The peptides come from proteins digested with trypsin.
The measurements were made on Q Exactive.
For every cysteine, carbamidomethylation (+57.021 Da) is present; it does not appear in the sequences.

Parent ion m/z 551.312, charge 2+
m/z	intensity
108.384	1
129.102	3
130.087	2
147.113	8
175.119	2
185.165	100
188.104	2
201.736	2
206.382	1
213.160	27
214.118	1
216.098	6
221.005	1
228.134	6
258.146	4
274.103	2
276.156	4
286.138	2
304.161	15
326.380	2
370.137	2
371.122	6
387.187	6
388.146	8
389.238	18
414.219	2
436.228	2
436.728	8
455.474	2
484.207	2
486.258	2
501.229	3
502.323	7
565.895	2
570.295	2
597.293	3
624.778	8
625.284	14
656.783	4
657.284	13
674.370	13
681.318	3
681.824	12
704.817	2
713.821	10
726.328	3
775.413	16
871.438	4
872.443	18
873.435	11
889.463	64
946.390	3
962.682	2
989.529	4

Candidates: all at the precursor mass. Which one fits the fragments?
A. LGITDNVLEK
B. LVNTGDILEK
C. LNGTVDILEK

Result: B, LVNTGDILEK.

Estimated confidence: secure, 99%
Fragment annotation: 129.10 y1-H2O, 130.09 y1-NH3, 147.11 y1, 185.17 a2, 188.10 internal NT-CO, 213.16 b2, 214.12 internal VN, 216.10 internal NT, 258.15 y2-H2O, 274.10 internal TGD, 276.16 y2, 286.14 internal GDI, 387.19 internal TGDI, 388.15 internal NTGD, 389.24 y3, 436.23 y8-H2O++, 486.26 y9-NH3++, 502.32 y4, 674.37 y6, 775.41 y7, 872.44 y8-NH3, 889.46 y8